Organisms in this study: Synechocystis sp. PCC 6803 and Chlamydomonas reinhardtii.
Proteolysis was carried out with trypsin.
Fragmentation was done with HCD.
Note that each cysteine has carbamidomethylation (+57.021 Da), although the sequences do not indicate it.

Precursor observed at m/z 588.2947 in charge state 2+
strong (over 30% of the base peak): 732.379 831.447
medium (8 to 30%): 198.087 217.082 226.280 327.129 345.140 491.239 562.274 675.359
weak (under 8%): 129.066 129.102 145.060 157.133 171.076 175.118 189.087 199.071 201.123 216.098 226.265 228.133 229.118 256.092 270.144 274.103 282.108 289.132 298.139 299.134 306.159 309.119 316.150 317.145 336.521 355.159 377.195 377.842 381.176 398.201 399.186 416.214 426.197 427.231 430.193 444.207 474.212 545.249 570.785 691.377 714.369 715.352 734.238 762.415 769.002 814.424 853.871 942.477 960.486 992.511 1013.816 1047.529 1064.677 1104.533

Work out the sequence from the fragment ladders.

A neutral mass of 1174.575 Da follows from the precursor at m/z 588.2947 with charge 2+.

We read the y series from the C-terminus, starting from water plus a proton (19.018):
y1 175.118: +156.100 = R
y2 306.159: +131.041 = M
y3 377.195: +71.036 = A
y4 491.239: +114.044 = N
y5 562.274: +71.035 = A
y6 675.359: +113.085 = L/I
y7 732.379: +57.020 = G
y8 831.447: +99.068 = V
y9 960.486: +129.039 = E
y10 1047.529: +87.043 = S
y11 1104.533: +57.004 = G
Taking the last y ion from MH+ leaves 71.05 = A

b ions, from the N-terminus, starting at a proton (1.007):
b? 129.066: +128.059 = maybe Q, or A + G; order not shown
b? 216.098: +87.032 = S
b? 345.140: +129.042 = E
b? 444.207: +99.067 = V

Spectrum assigned to AGSEVGLANAMR (calc. 1174.576 Da). These steps cannot tell L from I.

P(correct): 0.99
Annotated peaks: {"175.12": "y1 +R", "306.16": "y2 +M", "377.20": "y3 +A", "491.24": "y4 +N", "562.27": "y5 +A", "675.36": "y6 +L", "732.38": "y7 +G", "831.45": "y8 +V", "960.49": "y9 +E", "1047.53": "y10 +S", "1104.53": "y11 +G", "129.07": "b2 +AG", "216.10": "b3 +S", "345.14": "b4 +E", "444.21": "b5 +V", "289.13": "y2-17", "474.21": "y4-17", "545.25": "y5-17", "715.35": "y7-17", "814.42": "y8-17", "942.48": "y9-18", "198.09": "b3-18", "327.13": "b4-18", "426.20": "b5-18", "317.15": "a4", "416.21": "a5", "145.06": "internal GS", "189.09": "internal SE-28", "199.07": "internal SE-18", "201.12": "internal EV-28", "217.08": "internal SE", "229.12": "internal EV", "256.09": "internal GSE-18", "274.10": "internal GSE", "298.14": "internal SEV-18", "316.15": "internal SEV"}